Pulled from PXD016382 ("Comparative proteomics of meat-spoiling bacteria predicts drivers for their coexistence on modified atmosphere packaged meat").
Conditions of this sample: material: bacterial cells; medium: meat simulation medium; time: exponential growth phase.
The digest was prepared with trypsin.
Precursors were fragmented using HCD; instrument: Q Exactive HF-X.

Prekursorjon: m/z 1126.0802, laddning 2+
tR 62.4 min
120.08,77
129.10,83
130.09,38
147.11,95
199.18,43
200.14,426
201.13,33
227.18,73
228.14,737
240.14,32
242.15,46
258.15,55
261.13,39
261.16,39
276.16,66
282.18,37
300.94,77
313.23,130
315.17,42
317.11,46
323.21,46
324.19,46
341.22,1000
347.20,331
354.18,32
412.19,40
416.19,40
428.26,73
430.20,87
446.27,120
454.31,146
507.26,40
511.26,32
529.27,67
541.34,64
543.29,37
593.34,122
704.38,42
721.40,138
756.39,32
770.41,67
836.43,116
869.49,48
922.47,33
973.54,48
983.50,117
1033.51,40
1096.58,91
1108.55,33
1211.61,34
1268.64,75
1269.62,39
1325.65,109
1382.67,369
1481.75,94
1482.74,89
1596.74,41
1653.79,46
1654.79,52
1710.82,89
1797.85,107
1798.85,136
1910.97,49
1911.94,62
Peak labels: 147.11 [y1 +K] | 276.16 [y2 +E] | 347.20 [y3 +A] | 446.27 [y4 +V] | 593.34 [y5 +F] | 721.40 [y6 +Q] | 836.43 [y7 +D] | 983.50 [y8 +F] | 1096.58 [y9 +L] | 1211.61 [y10 +D] | 1268.64 [y11 +G] | 1325.65 [y12 +G] | 1382.67 [y13 +G] | 1481.75 [y14 +V] | 1653.79 [y16 +GD] | 1710.82 [y17 +G] | 1797.85 [y18 +S] | 228.14 [b2 +NL] | 341.22 [b3 +I] | 454.31 [b4 +L] | 541.34 [b5 +S] | 770.41 [b8 +GGD] | 869.49 [b9 +V] | 129.10 [y1-H2O] | 130.09 [y1-NH3] | 258.15 [y2-H2O] | 428.26 [y4-H2O] | 323.21 [b3-H2O] | 324.19 [b3-NH3] | 200.14 [a2] | 313.23 [a3] | 199.18 [int. LI-CO] | 201.13 [int. LS] | 227.18 [int. LI] | 261.16 [int. LF] | 315.17 [int. LSGG] | 317.11 [int. SGGD] | 120.08 [F immonium] | 1654.79 [y16 isotope] | 1798.85 [y18 isotope]
Assignment: NLILSGGDVGGGDLFDQFVAEK
P(correct): 99%
PTMs: none
Bond coverage: 19 of 21
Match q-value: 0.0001
Protein: Alpha-glycerophosphate oxidase (RAK27_15370, A0AAW9JXK7)
Species: Carnobacterium maltaromaticum